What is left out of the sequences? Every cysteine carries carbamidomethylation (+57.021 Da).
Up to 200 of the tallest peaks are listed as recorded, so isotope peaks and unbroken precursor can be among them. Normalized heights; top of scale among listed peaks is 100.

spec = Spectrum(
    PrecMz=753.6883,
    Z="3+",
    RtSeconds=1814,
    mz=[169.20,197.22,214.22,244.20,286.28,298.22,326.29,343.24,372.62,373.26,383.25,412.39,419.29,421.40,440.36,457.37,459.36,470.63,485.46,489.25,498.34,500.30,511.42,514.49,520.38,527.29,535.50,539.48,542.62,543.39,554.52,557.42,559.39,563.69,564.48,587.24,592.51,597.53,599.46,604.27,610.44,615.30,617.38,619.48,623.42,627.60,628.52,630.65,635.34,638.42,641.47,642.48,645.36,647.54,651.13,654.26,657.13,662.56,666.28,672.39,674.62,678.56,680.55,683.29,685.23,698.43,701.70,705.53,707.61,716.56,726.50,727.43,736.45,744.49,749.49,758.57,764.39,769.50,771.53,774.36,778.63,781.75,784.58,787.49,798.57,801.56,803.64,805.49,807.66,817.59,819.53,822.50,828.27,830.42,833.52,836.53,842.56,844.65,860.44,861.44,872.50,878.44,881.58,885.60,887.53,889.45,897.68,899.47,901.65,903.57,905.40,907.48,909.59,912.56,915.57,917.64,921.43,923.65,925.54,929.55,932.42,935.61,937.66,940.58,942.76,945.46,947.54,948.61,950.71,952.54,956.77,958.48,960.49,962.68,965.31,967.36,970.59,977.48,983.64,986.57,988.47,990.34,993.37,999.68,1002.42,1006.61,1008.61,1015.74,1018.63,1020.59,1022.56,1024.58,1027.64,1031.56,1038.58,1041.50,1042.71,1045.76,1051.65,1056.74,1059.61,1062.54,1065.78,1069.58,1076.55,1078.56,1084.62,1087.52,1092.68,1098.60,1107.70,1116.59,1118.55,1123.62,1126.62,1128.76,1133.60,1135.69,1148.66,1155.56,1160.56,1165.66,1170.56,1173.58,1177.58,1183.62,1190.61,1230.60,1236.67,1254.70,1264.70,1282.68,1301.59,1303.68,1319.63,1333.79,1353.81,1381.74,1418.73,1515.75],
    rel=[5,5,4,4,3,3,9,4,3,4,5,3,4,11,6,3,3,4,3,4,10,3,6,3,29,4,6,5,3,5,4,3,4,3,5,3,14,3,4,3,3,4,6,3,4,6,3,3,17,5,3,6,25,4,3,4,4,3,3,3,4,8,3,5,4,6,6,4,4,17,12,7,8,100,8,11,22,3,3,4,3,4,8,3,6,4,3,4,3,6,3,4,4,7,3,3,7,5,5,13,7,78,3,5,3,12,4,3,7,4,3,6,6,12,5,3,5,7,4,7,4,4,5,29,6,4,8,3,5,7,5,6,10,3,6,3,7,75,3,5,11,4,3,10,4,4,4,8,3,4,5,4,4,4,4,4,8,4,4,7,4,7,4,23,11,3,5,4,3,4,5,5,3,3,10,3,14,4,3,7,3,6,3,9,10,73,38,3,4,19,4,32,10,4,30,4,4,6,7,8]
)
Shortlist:
1) ERPDFVPVEGGVVNEDTRDE | 99%
Mass error: -0.9 ppm; Intensity explained: 49%; Neutral mass: 2258.043 Da; Order not shown by the fragments: E1-R2, R18-E20
Fragment matches: 286.28 b2; 383.25 b3; 419.29 y3; 421.40 b7(2+); 498.34 b4; 520.38 y4; 592.51 b11(2+); 635.34 y5; 645.36 b5; 726.50 b6-H2O; 744.49 b6; 758.57 y14(2+); 764.39 y6; 861.44 y7-NH3 or b16-H2O(2+); 878.44 y7; 940.58 b8; 960.49 y8-NH3; 977.48 y8; 1069.58 b9; 1076.55 y9; 1126.62 b10; 1133.60 y10; 1173.58 y11-NH3; 1183.62 b11; 1190.61 y11; 1254.70 a12; 1282.68 b12; 1301.59 y12-H2O; 1319.63 y12; 1381.74 b13; 1418.73 y13; 1515.75 y14

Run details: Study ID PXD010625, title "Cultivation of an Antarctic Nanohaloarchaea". The sample: run type: fraction series; organism: Candidatus Nanohaloarchaeum antarcticus with Halorubrum lacusprofundi (enrichment co-culture); material: cells (whole cell protein extract); extract: SDS-PAGE gel slice, in-gel trypsin digest; fraction: gel slice below 52 kDa. Proteins were subjected to digestion with trypsin. The mass spectrometer used for acquisition was Orbitrap Fusion Lumos. Fragments were measured at unit resolution, so match them within 0.5 m/z.